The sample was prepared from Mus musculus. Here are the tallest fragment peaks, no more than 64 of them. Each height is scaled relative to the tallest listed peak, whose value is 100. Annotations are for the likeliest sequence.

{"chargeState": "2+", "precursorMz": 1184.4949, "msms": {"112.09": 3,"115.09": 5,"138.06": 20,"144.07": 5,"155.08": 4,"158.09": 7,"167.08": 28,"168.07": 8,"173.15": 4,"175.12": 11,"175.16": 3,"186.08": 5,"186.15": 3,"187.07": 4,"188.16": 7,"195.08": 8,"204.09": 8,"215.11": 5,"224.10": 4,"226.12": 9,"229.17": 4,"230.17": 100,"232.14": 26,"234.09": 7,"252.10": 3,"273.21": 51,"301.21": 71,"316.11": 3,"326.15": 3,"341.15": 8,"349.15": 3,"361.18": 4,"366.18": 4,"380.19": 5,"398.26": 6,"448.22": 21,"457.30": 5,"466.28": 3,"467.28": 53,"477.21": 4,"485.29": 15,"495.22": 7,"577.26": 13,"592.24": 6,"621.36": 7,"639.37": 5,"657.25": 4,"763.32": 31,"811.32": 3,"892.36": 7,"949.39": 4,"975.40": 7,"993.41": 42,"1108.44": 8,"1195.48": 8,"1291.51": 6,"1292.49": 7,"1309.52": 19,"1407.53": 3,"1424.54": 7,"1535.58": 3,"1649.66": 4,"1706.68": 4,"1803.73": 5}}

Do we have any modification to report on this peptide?
Yes. To report: a TMT 6/10/11-plex tag on the N-terminus and phosphorylation on S3.

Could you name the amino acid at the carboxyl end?
Arginine, i.e. R.

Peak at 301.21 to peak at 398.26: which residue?
The observed gap, 97.05, agrees with the residue mass of proline (P), 97.05.

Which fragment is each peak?
y1 at 175.12, y2 at 232.14, y3 at 361.18, y4 at 448.22, y5 at 577.26, y7 at 763.32, y8 at 892.36, y9 at 993.41, y10 at 1108.44, y11 at 1195.48, y12 at 1309.52, y13 at 1424.54, y15 at 1649.66, y16 at 1706.68, y17 at 1803.73, b1 at 301.21, b2 at 398.26, y1-17 at 158.09, y2-17 at 215.11, y9-18 at 975.40, y12-18 at 1291.51, y12-17 at 1292.49, y13-17 at 1407.53, y14-17 at 1535.58, b3-98 at 467.28, b5-98 at 621.36, a1 at 273.21, int PG at 155.08, int EG at 187.07, int PQ at 226.12, int EGE at 316.11, int PQD at 341.15, int PGPQ at 380.19, int PGPQD at 495.22, int PQDNSD at 657.25, imm R-17 at 112.09, cleaved tag at 230.17

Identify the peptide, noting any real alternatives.
(+229.16)-APS(+79.97)PGPQDNSDTEGEESEGR
How sure: 0.99

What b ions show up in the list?
b1 and b2.

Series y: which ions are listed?
y1, y2, y3, y4, y5, y7, y8, y9, y10, y11, y12, y13, y15, y16 and y17.

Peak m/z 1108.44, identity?
The peak at m/z 1108.44 is y10: the last 10 residues (DTEGEESEGR), charge 1+.

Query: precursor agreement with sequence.
A theoretical m/z of 1184.4924 puts the error at +2.1 ppm.